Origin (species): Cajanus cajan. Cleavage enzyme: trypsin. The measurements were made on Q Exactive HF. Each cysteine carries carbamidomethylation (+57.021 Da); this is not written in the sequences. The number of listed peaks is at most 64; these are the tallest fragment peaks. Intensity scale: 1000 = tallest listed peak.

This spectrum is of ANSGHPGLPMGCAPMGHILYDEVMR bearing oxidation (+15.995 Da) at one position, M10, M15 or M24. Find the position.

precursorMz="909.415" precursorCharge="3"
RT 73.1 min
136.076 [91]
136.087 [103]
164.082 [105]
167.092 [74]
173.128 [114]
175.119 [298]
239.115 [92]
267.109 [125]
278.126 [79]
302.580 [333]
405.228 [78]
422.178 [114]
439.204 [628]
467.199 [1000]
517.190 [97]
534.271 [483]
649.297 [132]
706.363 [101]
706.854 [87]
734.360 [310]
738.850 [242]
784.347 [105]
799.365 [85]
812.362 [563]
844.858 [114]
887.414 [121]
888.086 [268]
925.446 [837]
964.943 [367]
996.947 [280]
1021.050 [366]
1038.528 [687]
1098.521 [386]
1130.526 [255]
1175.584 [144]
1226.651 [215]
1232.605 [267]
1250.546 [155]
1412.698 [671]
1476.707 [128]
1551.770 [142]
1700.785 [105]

The evidence from y12^2 at 738.850, b13 at 1250.546 and y12 at 1476.707 fits M15 and not M10. The ions y6 at 812.362, y7 at 925.446 and y8 at 1038.528 fit M15 and not M24. M15 is the site: ANSGHPGLPMGCAPM[+15.9949]GHILYDEVMR.

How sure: 99%
Interpreted peaks: 467.199: b5, 925.446: y7, 1038.528: y8, 1412.698: y12-64, 439.204: a5, 812.362: y6, 534.271: y4, 1098.521: y20-64^2, 964.943: y17-64^2, 734.360: b8, 175.119: y1, 996.947: y17^2, 888.086: precursor-64^3, 1232.605: y10, 1130.526: y20^2, 738.850: y12^2, 1250.546: b13, 1175.584: y9, 649.297: y5, 1476.707: y12, 844.858: b17^2, 1700.785: y15-64, 706.363: a8, 517.190: internal PMGCA, 136.076: immonium Y, 706.854: y12-64^2, 405.228: y3